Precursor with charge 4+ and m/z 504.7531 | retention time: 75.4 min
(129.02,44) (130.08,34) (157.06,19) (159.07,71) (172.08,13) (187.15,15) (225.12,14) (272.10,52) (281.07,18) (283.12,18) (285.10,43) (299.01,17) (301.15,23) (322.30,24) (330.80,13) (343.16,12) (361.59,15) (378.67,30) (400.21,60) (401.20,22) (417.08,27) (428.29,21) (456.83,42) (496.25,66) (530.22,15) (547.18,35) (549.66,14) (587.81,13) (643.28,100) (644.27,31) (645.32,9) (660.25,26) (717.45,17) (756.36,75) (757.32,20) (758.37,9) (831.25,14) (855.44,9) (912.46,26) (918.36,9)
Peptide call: FHDFLGNSWGVLFSHPR 99%
Modifications: none; Elemental formula: C96H130N26O23; Calculated monoisotopic mass: 2014.9802 Da; Precursor mass error: +1.5 ppm; Species: Xenopus laevis; Observed mass: 2014.983 Da; Stretches of unproven order: F1-H2, G6-N7, S14-H15, P16-R17
Annotated peaks: y5 (643.28), y6 (756.36), immonium W (159.07), y4 (496.25), b3 (400.21), y2 (272.10), b2 (285.10), y8++ (456.83), b4 (547.18), y5 isotope (644.27), y6++ (378.67), y8 (912.46), b5 (660.25), y5++ (322.30), b3 isotope (401.20), y6 isotope (757.32), y1-H2O (157.06), y9++ (549.66), b7 (831.25), b5++ (330.80), y7 (855.44), b8 (918.36)

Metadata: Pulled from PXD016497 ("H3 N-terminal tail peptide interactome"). The sample derives from Xenopus laevis. Experimental condition: material: egg extract; extract: biotinylated H3.3 N-terminal tail peptide pull-down, streptavidin beads. The sample was digested using trypsin. Mass spectrometer Orbitrap Fusion, fragmentation HCD. Fragment tolerance: 0.5 m/z.